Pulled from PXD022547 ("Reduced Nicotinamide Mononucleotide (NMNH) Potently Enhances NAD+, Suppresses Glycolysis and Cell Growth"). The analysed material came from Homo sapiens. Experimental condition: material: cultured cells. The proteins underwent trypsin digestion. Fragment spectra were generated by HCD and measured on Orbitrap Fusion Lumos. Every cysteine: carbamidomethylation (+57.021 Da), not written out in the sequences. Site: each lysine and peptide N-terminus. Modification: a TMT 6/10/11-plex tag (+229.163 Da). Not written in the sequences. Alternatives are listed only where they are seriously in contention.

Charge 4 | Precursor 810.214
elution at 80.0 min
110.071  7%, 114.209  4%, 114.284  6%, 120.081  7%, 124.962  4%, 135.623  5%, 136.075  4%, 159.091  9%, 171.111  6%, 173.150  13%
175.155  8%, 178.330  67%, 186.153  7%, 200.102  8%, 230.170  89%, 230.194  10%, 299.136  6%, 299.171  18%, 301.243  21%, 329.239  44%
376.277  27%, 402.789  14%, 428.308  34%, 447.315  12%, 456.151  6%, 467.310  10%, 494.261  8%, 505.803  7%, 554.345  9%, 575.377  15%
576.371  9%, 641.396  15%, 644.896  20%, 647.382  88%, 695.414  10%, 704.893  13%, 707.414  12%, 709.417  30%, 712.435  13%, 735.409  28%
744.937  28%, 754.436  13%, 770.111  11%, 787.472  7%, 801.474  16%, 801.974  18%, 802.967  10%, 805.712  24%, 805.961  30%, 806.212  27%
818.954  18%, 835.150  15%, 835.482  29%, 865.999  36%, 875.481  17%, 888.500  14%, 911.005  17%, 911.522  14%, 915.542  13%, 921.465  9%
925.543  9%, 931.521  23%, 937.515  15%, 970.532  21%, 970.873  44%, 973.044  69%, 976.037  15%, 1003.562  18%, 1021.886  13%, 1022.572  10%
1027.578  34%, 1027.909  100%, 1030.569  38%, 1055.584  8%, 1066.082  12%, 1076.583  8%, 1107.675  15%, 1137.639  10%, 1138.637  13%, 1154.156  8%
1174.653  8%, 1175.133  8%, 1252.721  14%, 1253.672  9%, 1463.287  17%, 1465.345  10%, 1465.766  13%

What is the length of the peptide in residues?
Peptide length = 20 residues.

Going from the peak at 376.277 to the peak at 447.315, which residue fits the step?
Gap of 71.038 observed, consistent with residue mass 71.037 for alanine (A).

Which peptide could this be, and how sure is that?
VVFCPVKEALEVDWSSEKAK
Certainty: 99%

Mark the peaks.
imm(F) 120.081
imm(W) 159.091
whole tag 230.170
a(1) 301.243
b(1) 329.239
y(1) 376.277
y(3)++ 402.789
b(2) 428.308
y(2) 447.315
y(4)++ 467.310
y(6)++ 554.345
b(3) 575.377
b(7)++ 644.896
y(7)++ 647.382
y(8)++ 704.893
a(4) 707.414
b(8)++ 709.417
b(4) 735.409
b(9)++ 744.937
y(9)++ 754.436
b(10)++ 801.474
b(10)++ M+1 801.974
precursor-H2O++++ 805.712
precursor-NH3++++ 805.961
precursor-NH3++++ M+1 806.212
y(10)++ 818.954
y(16)+++ 835.150
y(16)+++ M+1 835.482
b(11)++ 865.999
y(11)++ 875.481
y(17)+++ 888.500
y(12)++ 911.005
b(12)++ 915.542
b(6) 931.521
y(18)+++ 937.515
y(19)+++ 970.532
y(19)+++ M+1 970.873
b(13)++ 973.044
b(14)++ 1066.082
y(6) 1107.675
y(14)++ 1154.156

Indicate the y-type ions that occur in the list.
y1, y2, y3, y4, y6, y7, y8, y9, y10, y11, y12, y14, y16, y17, y18 and y19.